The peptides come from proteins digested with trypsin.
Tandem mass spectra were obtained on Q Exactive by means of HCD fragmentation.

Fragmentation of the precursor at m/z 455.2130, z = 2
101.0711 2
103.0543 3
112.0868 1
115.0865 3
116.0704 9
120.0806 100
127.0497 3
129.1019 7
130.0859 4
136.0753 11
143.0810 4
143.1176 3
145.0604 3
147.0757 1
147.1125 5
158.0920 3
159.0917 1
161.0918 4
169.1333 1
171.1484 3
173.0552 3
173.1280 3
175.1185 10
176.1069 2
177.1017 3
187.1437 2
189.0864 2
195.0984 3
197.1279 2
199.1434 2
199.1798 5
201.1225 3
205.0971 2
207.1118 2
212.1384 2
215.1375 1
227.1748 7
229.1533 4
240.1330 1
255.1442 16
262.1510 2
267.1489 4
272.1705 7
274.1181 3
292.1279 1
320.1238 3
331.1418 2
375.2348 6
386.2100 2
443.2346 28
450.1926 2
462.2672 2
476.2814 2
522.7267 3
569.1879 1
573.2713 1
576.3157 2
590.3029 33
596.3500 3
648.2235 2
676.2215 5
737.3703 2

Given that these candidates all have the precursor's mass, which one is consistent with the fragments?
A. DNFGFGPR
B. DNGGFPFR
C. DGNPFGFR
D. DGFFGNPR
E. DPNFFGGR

Option D, DGFFGNPR. A count of matched b and y ions gives 3 for A, 1 for B, 3 for C, 8 for D and 1 for E.

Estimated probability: 99%
Identified fragments: 175.12 y1; 272.17 y2; 386.21 y3; 443.23 y4; 590.30 y5; 737.37 y6; 173.06 b2; 320.12 b3; 158.09 y1-NH3; 255.14 y2-NH3; 573.27 y5-NH3; 145.06 a2; 292.13 a3; 177.10 int(GF-CO); 205.10 int(GF); 112.09 R-NH3 immonium; 120.08 F immonium